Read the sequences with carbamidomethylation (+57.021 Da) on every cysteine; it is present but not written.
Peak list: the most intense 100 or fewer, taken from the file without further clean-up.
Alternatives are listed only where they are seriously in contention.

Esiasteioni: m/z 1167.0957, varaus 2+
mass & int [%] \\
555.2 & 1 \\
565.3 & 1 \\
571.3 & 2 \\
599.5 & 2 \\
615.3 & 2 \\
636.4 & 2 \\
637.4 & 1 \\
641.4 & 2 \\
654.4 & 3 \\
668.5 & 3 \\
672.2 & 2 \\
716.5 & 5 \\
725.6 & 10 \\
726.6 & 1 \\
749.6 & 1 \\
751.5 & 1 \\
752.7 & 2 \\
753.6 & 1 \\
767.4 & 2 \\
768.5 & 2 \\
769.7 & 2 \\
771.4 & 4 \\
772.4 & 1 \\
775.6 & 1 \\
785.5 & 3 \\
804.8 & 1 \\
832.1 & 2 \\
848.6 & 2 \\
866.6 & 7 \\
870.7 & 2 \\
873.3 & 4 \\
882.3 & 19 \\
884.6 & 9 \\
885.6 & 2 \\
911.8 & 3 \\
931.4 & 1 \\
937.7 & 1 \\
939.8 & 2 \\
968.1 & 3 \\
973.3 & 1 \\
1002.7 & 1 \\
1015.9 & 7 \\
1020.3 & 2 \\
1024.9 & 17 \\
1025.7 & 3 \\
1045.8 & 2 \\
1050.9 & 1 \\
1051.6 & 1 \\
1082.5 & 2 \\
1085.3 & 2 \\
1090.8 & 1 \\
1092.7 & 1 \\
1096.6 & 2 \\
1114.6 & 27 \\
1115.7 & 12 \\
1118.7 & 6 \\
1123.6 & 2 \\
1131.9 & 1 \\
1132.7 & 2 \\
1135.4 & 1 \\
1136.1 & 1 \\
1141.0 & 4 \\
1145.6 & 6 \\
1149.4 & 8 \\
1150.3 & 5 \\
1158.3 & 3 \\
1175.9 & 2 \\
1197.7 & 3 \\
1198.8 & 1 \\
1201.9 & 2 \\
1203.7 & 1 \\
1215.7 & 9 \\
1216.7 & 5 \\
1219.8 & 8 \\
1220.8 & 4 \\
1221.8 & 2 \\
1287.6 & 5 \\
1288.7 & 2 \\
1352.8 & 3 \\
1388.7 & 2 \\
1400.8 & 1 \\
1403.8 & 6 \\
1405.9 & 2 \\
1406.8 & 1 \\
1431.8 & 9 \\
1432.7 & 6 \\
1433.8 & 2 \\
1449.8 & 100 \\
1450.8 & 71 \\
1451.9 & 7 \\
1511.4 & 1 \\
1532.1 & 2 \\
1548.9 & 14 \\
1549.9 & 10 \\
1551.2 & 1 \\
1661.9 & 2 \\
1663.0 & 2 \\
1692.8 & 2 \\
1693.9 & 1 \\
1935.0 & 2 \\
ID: GIDIGDTIVPHTPFTQLSEHR
Est. probability: 0.99
Modified residues: none
Molecular formula: C103H161N29O33
Error: -1.8 ppm
Explained intensity: 71%
Species: Staphylococcus aureus
Observed mass: 2332.177 Da
Residues the ladder does not order: G1-D3, G5-D6, P13-F14, T15-Q16, L17-R21
Ions assigned: 870.7 [y7], 1114.6 [y9], 1215.7 [y10], 1352.8 [y11], 1449.8 [y12], 725.6 [y12++], 1548.9 [y13], 1661.9 [y14], 882.3 [y15++], 1935.0 [y17], 968.1 [y17++], 1024.9 [y18++], 785.5 [b8], 884.6 [b9], 1118.7 [b11], 1219.8 [b12], 1692.8 [b16], 1096.6 [y9-H2O], 1197.7 [y10-H2O], 1431.8 [y12-H2O], 716.5 [y12-H2O++], 654.4 [b7-H2O], 767.4 [b8-H2O], 768.5 [b8-NH3], 866.6 [b9-H2O], 1158.3 [parent-H2O++], 885.6 [b9 iso1], 1115.7 [y9 iso1], 1216.7 [y10 iso1], 1220.8 [b12 iso1], 1450.8 [y12 iso1], 1549.9 [y13 iso1], 1663.0 [y14 iso1], 1693.9 [b16 iso1]

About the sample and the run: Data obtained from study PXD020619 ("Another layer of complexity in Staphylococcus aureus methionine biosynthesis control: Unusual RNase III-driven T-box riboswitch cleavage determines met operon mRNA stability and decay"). The sample was obtained from Staphylococcus aureus subsp. aureus str. Newman. Sample details: strain: Newman; material: cells; medium: chemically defined medium without methionine; treatment: methionine addition after methionine deprivation; dose: 10 mM methionine; time: 240 min after methionine addition; method: Orbitrap Elite, label-free. Digest: trypsin. Note that fragmentation was by CID. Fragment m/z values are accurate only to about 0.5.